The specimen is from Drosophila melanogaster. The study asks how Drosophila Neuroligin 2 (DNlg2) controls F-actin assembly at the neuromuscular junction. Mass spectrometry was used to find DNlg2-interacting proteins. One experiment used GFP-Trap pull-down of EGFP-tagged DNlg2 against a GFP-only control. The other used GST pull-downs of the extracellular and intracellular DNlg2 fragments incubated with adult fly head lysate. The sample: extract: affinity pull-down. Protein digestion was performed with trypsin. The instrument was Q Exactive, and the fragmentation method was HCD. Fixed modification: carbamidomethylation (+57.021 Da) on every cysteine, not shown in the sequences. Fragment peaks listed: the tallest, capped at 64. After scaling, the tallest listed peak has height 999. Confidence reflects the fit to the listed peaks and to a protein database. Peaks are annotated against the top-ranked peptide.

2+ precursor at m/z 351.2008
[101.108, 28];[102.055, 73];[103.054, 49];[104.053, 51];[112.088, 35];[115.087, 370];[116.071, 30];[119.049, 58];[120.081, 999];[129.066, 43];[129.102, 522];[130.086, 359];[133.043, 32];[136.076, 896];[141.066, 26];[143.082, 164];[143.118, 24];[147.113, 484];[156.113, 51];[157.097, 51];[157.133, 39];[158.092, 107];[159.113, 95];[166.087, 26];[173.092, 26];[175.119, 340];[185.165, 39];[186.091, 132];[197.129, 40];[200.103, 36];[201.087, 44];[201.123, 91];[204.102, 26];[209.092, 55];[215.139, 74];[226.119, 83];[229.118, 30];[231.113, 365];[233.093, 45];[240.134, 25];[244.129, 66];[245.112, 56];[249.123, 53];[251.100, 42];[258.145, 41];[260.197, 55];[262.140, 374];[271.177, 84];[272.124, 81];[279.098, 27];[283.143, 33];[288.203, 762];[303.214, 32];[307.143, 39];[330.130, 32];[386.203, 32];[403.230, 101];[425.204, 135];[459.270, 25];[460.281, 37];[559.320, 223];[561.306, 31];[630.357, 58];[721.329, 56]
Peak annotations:
175.119 y1+
288.203 y2+
403.230 y3+
559.320 y5+
630.357 y6+
143.082 b2+
200.103 b3+
158.092 y1-NH3+
271.177 y2-NH3+
386.203 y3-NH3+
115.087 a2+
272.124 internal GVD
112.088 imm(R-NH3)
Call: AAGVDLR (0.99)
Theoretical neutral mass: 700.3868 Da | Precursor mass error: +0.4 ppm | Explained intensity: 28% | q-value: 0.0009 | Source protein: Deoxyuridine 5'-triphosphate nucleotidohydrolase (dUTPase, Q9V3I1) | Protein positions: 41-47 | Taxon: Drosophila melanogaster | Observed mass: 700.387 Da | Order not fixed by the main ion series: none